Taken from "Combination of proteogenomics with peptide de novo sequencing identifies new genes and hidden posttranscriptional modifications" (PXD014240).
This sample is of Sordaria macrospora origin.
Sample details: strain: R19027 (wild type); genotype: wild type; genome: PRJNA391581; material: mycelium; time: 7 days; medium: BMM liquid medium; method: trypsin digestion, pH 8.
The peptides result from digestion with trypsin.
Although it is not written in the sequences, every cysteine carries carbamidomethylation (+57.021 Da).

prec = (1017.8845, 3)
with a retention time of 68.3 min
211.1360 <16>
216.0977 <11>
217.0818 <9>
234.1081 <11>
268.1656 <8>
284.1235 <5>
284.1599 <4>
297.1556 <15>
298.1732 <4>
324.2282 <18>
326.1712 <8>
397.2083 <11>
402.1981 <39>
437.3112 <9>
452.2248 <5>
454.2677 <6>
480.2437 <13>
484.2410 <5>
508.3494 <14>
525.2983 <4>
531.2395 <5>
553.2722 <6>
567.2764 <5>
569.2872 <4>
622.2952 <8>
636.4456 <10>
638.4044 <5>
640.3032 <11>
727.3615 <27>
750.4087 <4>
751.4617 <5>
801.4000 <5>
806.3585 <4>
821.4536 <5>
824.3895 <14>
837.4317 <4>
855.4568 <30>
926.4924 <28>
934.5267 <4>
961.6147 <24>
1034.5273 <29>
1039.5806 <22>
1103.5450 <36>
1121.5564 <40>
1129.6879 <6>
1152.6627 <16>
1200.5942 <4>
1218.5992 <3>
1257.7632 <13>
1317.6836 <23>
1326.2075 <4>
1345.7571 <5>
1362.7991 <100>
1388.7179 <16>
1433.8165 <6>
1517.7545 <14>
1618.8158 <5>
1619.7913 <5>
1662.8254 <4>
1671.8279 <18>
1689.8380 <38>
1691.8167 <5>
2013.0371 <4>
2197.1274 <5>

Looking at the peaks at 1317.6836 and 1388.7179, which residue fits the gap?
Peak-to-peak difference 71.0343; matches alanine (A), residue mass 71.0371.

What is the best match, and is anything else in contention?
* ATAAHTSPSPISPVAETAPIILAKPVEPAQS - confident, 99%

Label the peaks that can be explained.
234.1081 y2, 402.1981 y4, 531.2395 y5, 727.3615 y7, 855.4568 y8, 926.4924 y9, 1039.5806 y10, 1152.6627 y11, 1362.7991 y13, 452.2248 b5, 553.2722 b6, 640.3032 b7, 824.3895 b9, 1034.5273 b11, 1121.5564 b12, 1218.5992 b13, 1317.6836 b14, 1388.7179 b15, 1517.7545 b16, 1618.8158 b17, 1689.8380 b18, 216.0977 y2-H2O, 217.0818 y2-NH3, 1345.7571 y13-NH3, 297.1556 b4-H2O, 622.2952 b7-H2O, 1103.5450 b12-H2O, 1200.5942 b13-H2O, 1671.8279 b18-H2O, 268.1656 int(PVA), 284.1599 int(SPV), 298.1732 int(SPI), 324.2282 int(PII), 326.1712 int(PVE), 397.2083 int(PVAE), 437.3112 int(PIIL), 454.2677 int(KPVE), 508.3494 int(PIILA), 636.4456 int(PIILAK)

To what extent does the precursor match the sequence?
Theoretical m/z = 1017.8835, thus error = +0.9 ppm.

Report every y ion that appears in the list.
y2, y4, y5, y7, y8, y9, y10, y11 and y13.